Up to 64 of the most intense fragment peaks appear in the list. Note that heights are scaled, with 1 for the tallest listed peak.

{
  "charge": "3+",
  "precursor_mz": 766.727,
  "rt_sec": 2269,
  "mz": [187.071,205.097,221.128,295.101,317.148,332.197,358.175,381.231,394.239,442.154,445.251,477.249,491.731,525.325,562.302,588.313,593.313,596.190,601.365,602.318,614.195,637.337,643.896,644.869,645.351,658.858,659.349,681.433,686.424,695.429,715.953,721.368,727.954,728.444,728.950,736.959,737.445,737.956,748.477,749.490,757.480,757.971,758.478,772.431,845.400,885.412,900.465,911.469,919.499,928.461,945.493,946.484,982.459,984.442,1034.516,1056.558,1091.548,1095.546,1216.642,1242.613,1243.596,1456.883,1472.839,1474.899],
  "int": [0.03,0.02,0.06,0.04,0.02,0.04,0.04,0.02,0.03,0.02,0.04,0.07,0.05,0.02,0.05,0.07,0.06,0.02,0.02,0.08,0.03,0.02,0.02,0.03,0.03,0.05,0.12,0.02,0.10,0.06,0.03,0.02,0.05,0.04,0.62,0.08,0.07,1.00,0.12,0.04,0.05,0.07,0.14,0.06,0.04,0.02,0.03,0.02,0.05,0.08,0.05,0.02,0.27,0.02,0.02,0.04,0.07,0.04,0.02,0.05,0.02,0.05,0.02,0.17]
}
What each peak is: 885.41 y7; 982.46 y8 +P; 491.73 y8++; 1095.55 y9 +L; 1242.61 y10 +F; 381.23 b3 +[-17.0265]-QIR; 637.34 b5 +QQ; 928.46 b7 +QY; 1056.56 b8 +K; 602.32 b9++ +F; 658.86 b10++ +L; 593.31 b9-H2O++; 900.47 a7
Top candidate: [-17.0265]-QIRQQQYKFLPSELRDEH 90%
Elemental formula: C102H156N30O31; Theoretical neutral mass: 2297.1553 Da; Intensity explained: 17%; Species: Homo sapiens

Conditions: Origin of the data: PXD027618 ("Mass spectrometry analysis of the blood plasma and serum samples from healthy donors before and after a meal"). The sample comes from Homo sapiens. Experimental condition: material: blood serum; clinical group: healthy; extract: endogenous peptides (below 10 kDa ultrafiltrate, C18 desalted). Which protease was used? None; the peptides were measured undigested. The mass spectrometer used for acquisition was Q Exactive HF.